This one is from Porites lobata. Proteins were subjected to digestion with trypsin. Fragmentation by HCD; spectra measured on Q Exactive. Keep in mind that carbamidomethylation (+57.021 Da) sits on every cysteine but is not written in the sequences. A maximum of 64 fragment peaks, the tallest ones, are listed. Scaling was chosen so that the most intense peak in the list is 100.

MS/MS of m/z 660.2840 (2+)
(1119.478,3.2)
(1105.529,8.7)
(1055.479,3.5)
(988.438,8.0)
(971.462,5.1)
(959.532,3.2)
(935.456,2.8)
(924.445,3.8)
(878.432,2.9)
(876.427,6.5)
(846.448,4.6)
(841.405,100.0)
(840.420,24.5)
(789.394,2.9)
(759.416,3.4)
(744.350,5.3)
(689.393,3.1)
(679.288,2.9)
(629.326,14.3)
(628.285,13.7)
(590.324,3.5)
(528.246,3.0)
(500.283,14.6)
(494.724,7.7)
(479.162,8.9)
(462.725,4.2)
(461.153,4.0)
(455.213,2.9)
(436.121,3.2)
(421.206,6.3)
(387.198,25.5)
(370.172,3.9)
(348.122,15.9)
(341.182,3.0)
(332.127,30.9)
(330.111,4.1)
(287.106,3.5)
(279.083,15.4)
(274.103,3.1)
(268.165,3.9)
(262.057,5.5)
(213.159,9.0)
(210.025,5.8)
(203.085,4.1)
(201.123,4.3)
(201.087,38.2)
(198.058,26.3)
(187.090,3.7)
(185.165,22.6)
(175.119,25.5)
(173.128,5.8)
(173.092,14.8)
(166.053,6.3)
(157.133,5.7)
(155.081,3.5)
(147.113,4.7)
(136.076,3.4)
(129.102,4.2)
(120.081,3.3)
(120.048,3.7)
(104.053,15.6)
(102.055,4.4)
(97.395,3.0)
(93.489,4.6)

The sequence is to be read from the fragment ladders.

The neutral mass of the precursor (m/z 660.2840, 2+) is 1318.553 Da.

y ions: C-terminus first, starting mass water plus a proton (19.018):
y1 175.119: +156.101 = R
y3 387.198: +212.079 = a gap that fits D + P (order open)
y4 500.283: +113.085 = L/I
y5 629.326: +129.043 = E
y6 744.350: +115.024 = D
y7 841.405: +97.055 = P
y8 988.438: +147.033 = M(+15.99)
y9 1119.478: +131.040 = M
Delta mass, final y ion to intact peptide (MH+): 200.08 = a gap that fits A + E (order open)

b series | from N-terminus | start H+ (1.007):
b2 201.087: +200.080 = a gap that fits A + E (order open)
b3 332.127: +131.040 = M
b4 479.162: +147.035 = M(+15.99)

Sequence with mass gaps: {200.080}MM[Oxidation]PDEL{212.079}R. L stands for leucine or isoleucine, which have the same mass.

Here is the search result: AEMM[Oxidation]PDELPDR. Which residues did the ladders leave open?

- AE: calculated 200.080, observed 200.080
- PD: calculated 212.080, observed 212.079
Peptide mass: 1318.553 Da (calculated).

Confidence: near certain
Fragment assignments: Imm-E = 102.055, Imm-M = 104.053, a2 = 173.092, y1 = 175.119, b2 = 201.087, internal-MM[Oxidation] = 279.083, b3 = 332.127, y3-17 = 370.172, y3 = 387.198, y7^2 = 421.206, internal-PDEL = 455.213, b4-18 = 461.153, y8-64^2 = 462.725, b4 = 479.162, y8^2 = 494.724, y4 = 500.283, p-64^2 = 628.285, y5 = 629.326, y6 = 744.350, y7 = 841.405, y8-64 = 924.445, y8 = 988.438, y9-64 = 1055.479, y9 = 1119.478